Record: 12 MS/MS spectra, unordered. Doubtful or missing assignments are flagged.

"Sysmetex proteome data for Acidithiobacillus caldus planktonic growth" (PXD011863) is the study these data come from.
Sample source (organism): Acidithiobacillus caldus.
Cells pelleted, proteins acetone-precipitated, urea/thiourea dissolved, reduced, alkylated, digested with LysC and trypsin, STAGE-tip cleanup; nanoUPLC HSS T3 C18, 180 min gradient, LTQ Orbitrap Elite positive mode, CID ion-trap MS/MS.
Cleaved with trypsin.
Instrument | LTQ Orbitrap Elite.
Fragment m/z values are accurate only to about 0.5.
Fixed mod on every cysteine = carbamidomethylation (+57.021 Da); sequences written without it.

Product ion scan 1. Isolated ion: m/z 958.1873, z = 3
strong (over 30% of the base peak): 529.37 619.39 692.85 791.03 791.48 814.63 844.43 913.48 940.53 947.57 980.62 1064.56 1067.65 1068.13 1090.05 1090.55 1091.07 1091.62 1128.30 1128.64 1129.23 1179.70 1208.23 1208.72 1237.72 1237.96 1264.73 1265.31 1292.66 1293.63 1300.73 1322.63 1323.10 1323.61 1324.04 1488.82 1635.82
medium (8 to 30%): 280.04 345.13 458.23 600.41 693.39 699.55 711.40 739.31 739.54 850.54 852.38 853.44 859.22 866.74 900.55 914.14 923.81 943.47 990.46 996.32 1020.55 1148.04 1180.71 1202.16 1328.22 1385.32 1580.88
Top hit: GLGVPDAEPEVDLPVFPNLVDVAAIAVR 99%
Modified residues: none | Share of listed intensity explained: 51% | Organism: Acidithiobacillus caldus | Observed mass: 2871.540 Da
Marked peaks:
345.13  y3
458.23  y4
529.37  y5
600.41  y6
619.39  y12 2+
693.39  y13 2+
699.55  y7
711.40  a8
739.31  b8
791.03  y15 2+
814.63  y8
913.48  y9
923.81  b18 2+
980.62  b19 2+
1064.56  b11
1067.65  y20 2+
1128.30  b22-H2O 2+
1179.70  b12
1180.71  b12 isotope
1208.23  b24 2+
1237.72  y12
1264.73  b25 2+
1292.66  b13
1293.63  b13 isotope
1323.10  y25 2+
1488.82  b15
1580.88  y15
1635.82  b16

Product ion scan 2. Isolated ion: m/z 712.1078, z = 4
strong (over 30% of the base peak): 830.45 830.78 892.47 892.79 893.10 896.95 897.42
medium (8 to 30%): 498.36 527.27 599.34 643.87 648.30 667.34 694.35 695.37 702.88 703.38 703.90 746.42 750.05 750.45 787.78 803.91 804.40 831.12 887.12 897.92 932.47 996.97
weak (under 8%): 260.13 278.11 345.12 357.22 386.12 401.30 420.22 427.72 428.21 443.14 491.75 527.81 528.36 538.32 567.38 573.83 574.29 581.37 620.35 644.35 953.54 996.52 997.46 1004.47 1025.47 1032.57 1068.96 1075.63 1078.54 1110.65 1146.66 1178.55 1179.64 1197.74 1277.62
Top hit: GLGEEIVRQAGEDSASLGHFTYLNGPK 99%
Modified residues: none | Share of listed intensity explained: 42% | Organism: Acidithiobacillus caldus | Observed mass: 2844.402 Da
Marked peaks:
357.22  b4
491.75  b9 2+
498.36  y14 3+
527.27  b10 2+
567.38  y10 2+
581.37  b6-H2O
599.34  b6
620.35  b12 2+
667.34  y12 2+
694.35  y13-NH3 2+ or y13-H2O 2+
702.88  y13 2+
746.42  y14 2+
750.05  y21 3+
787.78  y22 3+
803.91  y15 2+
830.45  y23 3+
892.79  y25 3+
896.95  y17 2+
932.47  y18 2+
996.97  y19 2+

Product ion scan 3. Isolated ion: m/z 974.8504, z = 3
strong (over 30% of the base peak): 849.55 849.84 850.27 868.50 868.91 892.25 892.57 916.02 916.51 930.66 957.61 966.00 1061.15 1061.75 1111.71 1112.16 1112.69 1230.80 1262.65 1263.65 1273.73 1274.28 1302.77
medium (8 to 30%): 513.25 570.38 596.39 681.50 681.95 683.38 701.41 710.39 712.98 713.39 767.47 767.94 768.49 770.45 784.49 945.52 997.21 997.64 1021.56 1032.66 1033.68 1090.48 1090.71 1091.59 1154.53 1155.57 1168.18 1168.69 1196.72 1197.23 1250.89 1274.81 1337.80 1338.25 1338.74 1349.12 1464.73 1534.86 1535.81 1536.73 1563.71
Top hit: TFAGPGGLTGALVQIDGHPNILYLTPDGK 90%
Modified residues: none | Share of listed intensity explained: 32% | Organism: Acidithiobacillus caldus | Observed mass: 2921.529 Da
Marked peaks:
513.25  b6-H2O
570.38  b7-H2O
683.38  b8-H2O or b15-H2O 2+
701.41  b8
712.98  y13 2+
770.45  y14 2+
784.49  b9-H2O
849.84  y25 3+
868.50  y26 3+
892.25  y27 3+
930.66  b11
997.21  y18 2+
1032.66  y19 2+
1061.15  y20 2+
1111.71  y21 2+
1168.18  y22 2+
1196.72  y23 2+
1230.80  y11
1273.73  y25 2+
1337.80  y27 2+

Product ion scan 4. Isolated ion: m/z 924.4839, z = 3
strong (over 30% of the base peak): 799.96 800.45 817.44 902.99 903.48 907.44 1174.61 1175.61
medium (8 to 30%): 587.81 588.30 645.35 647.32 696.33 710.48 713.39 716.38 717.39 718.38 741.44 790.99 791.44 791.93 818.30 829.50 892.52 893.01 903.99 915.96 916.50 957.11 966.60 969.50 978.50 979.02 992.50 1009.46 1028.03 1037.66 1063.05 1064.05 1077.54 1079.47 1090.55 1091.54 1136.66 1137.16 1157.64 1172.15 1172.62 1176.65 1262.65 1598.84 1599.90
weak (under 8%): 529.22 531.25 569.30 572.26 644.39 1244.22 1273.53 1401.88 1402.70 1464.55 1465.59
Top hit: SAQAAAFAAAQGAGEVLNLRGGISAWAGR 50%
Observed mass: 2770.430 Da
Marked peaks:
572.26  y11 2+
647.32  y6 or b7
799.96  y15 2+
817.44  y8
818.30  y8 isotope
829.50  y26 3+
892.52  y18 2+
978.50  b21 2+
992.50  y20 2+
1028.03  y21 2+
1063.05  y22 2+ or b23 2+
1136.66  y23 2+
1172.62  y24 2+
1401.88  b16
1402.70  b16 isotope
1598.84  y15
1599.90  y15 isotope

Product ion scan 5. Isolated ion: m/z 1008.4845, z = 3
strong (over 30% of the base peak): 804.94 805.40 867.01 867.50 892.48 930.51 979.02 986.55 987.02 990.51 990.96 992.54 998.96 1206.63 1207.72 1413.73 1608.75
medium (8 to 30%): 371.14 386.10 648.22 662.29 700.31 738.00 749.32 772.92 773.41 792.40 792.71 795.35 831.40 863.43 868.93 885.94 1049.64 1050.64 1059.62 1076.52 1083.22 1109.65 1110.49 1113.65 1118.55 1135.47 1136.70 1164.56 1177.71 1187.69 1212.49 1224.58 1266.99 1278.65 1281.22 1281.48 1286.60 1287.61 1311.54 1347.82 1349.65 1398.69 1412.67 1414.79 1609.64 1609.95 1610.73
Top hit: unknown
Observed mass: 3022.432 Da

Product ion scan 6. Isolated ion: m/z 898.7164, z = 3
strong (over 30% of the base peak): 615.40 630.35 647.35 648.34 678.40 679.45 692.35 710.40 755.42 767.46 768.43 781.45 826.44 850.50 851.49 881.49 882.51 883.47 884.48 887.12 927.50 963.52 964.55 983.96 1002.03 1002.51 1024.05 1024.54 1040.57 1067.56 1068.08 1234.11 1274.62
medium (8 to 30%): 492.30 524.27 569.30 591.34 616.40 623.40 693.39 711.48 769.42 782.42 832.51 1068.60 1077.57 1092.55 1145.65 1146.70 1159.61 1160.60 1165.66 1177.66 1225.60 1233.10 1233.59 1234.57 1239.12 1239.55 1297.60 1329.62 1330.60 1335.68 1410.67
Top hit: no reliable match
Observed mass: 2693.127 Da

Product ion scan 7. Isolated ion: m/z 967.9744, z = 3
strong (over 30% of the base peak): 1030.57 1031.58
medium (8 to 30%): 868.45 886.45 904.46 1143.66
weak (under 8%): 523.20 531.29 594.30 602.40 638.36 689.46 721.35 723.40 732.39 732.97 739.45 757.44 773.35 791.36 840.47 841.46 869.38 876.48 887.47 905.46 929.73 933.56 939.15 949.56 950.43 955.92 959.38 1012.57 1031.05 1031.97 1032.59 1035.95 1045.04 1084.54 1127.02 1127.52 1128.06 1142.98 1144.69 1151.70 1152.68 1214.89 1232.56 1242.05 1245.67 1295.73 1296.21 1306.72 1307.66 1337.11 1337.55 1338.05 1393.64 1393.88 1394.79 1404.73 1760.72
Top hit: unidentified
Observed mass: 2900.901 Da

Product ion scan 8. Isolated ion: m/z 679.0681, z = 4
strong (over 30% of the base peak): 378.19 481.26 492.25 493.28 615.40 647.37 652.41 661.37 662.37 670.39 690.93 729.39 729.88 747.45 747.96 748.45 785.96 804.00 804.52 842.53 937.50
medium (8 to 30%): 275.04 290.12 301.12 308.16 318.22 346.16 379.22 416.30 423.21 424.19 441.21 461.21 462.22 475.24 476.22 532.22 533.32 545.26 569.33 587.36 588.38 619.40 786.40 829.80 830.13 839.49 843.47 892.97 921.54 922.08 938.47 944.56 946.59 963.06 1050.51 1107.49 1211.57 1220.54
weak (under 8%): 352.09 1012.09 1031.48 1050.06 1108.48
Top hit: no peptide assigned
Observed mass: 2712.243 Da

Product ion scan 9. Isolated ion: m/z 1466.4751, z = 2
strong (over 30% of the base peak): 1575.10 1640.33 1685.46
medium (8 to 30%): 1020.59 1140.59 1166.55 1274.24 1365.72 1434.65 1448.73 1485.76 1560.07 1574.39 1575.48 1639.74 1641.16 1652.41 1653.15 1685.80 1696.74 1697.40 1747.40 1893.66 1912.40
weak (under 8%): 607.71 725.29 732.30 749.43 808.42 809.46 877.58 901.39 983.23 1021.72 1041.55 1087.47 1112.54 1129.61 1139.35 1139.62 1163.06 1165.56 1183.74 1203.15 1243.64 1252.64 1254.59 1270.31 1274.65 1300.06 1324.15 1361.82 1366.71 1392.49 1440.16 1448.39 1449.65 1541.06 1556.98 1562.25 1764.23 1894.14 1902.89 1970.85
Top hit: none found
Observed mass: 2930.936 Da

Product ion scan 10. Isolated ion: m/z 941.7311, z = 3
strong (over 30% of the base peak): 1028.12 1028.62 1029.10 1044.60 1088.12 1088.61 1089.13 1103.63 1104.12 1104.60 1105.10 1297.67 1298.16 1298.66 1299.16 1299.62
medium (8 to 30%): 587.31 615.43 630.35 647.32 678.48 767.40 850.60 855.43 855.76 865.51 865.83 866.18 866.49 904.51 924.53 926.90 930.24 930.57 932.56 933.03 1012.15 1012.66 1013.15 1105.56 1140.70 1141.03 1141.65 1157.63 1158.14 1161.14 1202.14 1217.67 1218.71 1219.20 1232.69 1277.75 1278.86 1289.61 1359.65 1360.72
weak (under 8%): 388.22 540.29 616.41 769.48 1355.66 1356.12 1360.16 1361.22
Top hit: no peptide assigned
Observed mass: 2822.171 Da

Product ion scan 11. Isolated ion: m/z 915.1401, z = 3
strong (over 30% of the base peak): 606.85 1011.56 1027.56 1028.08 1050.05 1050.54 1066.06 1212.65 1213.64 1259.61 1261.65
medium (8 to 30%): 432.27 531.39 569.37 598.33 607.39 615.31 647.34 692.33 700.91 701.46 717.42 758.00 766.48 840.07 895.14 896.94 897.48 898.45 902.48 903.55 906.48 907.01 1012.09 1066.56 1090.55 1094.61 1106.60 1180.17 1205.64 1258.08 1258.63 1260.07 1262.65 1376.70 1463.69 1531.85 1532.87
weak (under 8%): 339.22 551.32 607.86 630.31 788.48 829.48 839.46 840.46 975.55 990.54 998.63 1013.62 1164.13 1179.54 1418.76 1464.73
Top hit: GVVTSLSGGAGNAFSLLPPENATGNWVK 85%
Modified residues: none | Share of listed intensity explained: 32% | Organism: Acidithiobacillus caldus | Observed mass: 2742.398 Da
Marked peaks:
339.22  b4-H2O
432.27  y3
606.85  y11 2+
700.91  b16-H2O 2+
701.46  b8
766.48  b17 2+
829.48  b10
1011.56  b22-H2O 2+
1050.54  y21 2+
1090.55  b24-H2O 2+
1212.65  y11
1213.64  y11 isotope
1418.76  b16
1531.85  b17
1532.87  b17 isotope

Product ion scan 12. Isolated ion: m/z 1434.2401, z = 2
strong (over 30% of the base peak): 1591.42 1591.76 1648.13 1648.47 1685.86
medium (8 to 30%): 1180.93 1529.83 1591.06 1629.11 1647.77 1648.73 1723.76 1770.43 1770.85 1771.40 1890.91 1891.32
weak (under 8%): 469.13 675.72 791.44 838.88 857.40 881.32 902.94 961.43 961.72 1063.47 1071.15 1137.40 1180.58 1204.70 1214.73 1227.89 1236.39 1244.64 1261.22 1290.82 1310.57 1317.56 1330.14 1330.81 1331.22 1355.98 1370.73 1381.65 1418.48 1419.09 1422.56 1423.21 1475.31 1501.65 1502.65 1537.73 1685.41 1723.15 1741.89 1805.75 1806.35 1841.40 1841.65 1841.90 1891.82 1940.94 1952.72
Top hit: none found
Observed mass: 2866.466 Da